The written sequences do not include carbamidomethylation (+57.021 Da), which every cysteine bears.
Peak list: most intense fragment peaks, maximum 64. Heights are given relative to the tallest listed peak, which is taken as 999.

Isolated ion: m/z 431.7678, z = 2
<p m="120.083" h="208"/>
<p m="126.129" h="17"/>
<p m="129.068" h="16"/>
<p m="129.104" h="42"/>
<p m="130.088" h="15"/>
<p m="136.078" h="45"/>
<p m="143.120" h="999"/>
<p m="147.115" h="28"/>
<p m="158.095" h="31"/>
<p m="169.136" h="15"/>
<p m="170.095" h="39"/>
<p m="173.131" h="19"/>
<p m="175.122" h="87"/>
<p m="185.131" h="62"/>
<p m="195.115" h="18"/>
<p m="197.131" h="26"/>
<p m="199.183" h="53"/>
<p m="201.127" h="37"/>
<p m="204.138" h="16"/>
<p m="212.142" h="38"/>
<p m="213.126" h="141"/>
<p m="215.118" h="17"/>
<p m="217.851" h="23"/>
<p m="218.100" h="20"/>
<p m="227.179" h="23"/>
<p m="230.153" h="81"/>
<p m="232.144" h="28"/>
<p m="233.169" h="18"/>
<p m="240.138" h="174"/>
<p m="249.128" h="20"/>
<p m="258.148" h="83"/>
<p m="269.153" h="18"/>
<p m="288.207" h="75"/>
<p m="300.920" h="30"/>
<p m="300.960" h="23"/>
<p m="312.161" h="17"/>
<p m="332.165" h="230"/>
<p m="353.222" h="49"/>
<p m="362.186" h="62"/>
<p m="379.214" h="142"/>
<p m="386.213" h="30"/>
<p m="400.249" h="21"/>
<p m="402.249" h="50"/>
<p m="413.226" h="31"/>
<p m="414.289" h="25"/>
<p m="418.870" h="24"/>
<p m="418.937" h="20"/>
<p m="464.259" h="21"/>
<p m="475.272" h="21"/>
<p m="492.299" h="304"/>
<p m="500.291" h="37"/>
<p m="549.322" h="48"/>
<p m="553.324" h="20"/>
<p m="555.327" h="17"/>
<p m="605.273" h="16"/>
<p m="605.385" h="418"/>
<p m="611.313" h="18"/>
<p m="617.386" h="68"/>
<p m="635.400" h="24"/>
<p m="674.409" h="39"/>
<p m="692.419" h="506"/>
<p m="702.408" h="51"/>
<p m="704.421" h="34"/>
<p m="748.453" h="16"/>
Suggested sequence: KEIFLGR
Confidence: leaning
Observed mass: 861.521 Da
Marked peaks:
imm(F)	120.083
y1-NH3	158.095
y1	175.122
y2-NH3	215.118
a2	230.153
y2	232.144
b2-H2O	240.138
b2	258.148
b3-H2O	353.222
y4-NH3	475.272
y4	492.299
b4-H2O	500.291
y5	605.385

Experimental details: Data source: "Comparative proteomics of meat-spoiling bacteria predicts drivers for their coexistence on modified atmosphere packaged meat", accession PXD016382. Experimental condition: material: bacterial cells; medium: meat simulation medium; time: exponential growth phase. Protease used: trypsin. Data were collected with HCD fragmentation on Q Exactive HF-X.